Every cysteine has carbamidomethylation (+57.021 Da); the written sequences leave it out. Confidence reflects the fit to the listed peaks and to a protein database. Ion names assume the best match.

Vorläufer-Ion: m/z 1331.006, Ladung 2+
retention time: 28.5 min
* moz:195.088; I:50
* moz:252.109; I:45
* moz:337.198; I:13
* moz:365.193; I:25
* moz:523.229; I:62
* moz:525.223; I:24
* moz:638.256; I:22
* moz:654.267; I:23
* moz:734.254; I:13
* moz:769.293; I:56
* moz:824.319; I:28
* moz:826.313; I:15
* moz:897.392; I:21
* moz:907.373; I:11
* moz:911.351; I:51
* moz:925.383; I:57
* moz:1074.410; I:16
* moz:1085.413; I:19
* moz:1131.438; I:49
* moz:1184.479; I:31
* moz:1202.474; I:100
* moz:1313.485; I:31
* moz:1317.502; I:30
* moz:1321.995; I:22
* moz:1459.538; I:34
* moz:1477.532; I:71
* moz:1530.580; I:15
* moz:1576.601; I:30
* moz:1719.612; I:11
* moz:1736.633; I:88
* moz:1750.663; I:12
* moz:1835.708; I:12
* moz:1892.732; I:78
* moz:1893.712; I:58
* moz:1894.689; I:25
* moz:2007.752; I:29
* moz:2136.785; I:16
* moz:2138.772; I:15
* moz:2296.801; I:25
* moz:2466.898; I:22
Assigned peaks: 195.088 b2, 252.109 b3, 337.198 a4, 365.193 b4, 523.229 y4, 525.223 b5, 638.256 y5, 654.267 b6, 769.293 b7, 824.319 y7, 826.313 b8, 897.392 a9, 907.373 b9-H2O, 911.351 y8, 925.383 b9, 1074.410 y9, 1085.413 b10, 1131.438 y10, 1184.479 b11, 1202.474 y11, 1317.502 y12, 1321.995 p-H2O++, 1459.538 b13, 1477.532 y13, 1530.580 b14, 1576.601 y14, 1719.612 y15-NH3, 1736.633 y15, 1750.663 b16, 1835.708 y16, 1892.732 y17, 2007.752 y18, 2136.785 y19, 2138.772 b20, 2296.801 y20
First choice: GHGLCEDGVCVCDAGYSGEDCSTR (confidence 0.99)
Monoisotopic mass: 2659.9996 Da
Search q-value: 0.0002
From protein: Tenascin-X (TNXB, P22105)
Precursor neutral mass: 2659.997 Da

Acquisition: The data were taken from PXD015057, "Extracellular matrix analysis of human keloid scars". Material from Homo sapiens was analysed. Conditions of this sample: material: dermis (de-epithelialized skin); extract: 0.5 M sodium chloride (loosely bound ECM fraction). Proteolytic enzyme: trypsin. Instrument of acquisition: Q Exactive.